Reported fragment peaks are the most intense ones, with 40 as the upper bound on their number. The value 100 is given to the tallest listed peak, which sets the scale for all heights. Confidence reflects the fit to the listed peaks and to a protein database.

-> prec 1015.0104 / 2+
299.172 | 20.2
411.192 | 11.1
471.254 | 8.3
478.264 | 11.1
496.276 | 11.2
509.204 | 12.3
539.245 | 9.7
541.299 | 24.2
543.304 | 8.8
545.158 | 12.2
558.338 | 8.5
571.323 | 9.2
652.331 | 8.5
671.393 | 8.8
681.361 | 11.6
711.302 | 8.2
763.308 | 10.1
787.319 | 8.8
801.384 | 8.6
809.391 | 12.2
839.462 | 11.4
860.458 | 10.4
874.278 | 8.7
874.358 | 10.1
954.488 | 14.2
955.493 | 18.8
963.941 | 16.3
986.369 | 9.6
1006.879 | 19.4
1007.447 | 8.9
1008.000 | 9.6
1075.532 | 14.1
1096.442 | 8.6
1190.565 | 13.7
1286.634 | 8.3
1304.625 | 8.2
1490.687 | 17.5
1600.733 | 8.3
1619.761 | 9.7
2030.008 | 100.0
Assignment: LQGLQEGLDSEDEQVQIK
Reliability: 0.90
Next best: none in contention
PTMs: none
Backbone bonds with an ion: 5 of 17
Source protein: Maestro heat-like repeat-containing protein family member 2B (Mroh2b, Q7M6Y6)
Protein's organism: Mus musculus
Precursor neutral mass: 2028.006 Da
Peak labels:
299.172 | 20.2 <b3>
411.192 | 11.1 <unknown>
471.254 | 8.3 <unknown>
478.264 | 11.1 <unknown>
496.276 | 11.2 <unknown>
509.204 | 12.3 <unknown>
539.245 | 9.7 <unknown>
541.299 | 24.2 <unknown>
543.304 | 8.8 <unknown>
545.158 | 12.2 <unknown>
558.338 | 8.5 <unknown>
571.323 | 9.2 <unknown>
652.331 | 8.5 <y11²⁺>
671.393 | 8.8 <unknown>
681.361 | 11.6 <unknown>
711.302 | 8.2 <unknown>
763.308 | 10.1 <unknown>
787.319 | 8.8 <unknown>
801.384 | 8.6 <unknown>
809.391 | 12.2 <y14²⁺>
839.462 | 11.4 <b8>
860.458 | 10.4 <unknown>
874.278 | 8.7 <unknown>
874.358 | 10.1 <unknown>
954.488 | 14.2 <b9>
955.493 | 18.8 <unknown>
963.941 | 16.3 <unknown>
986.369 | 9.6 <unknown>
1006.879 | 19.4 <unknown>
1007.447 | 8.9 <unknown>
1008.000 | 9.6 <unknown>
1075.532 | 14.1 <y9>
1096.442 | 8.6 <unknown>
1190.565 | 13.7 <y10>
1286.634 | 8.3 <y11-NH3>
1304.625 | 8.2 <unknown>
1490.687 | 17.5 <unknown>
1600.733 | 8.3 <y14-NH3>
1619.761 | 9.7 <unknown>
2030.008 | 100.0 <unknown>

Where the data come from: The sample was obtained from Mus musculus. Protein digestion was performed with trypsin. Mass spectrometer used: timsTOF Pro. Processing: isotope clusters collapsed and converted to charge 1; other peaks left as measured.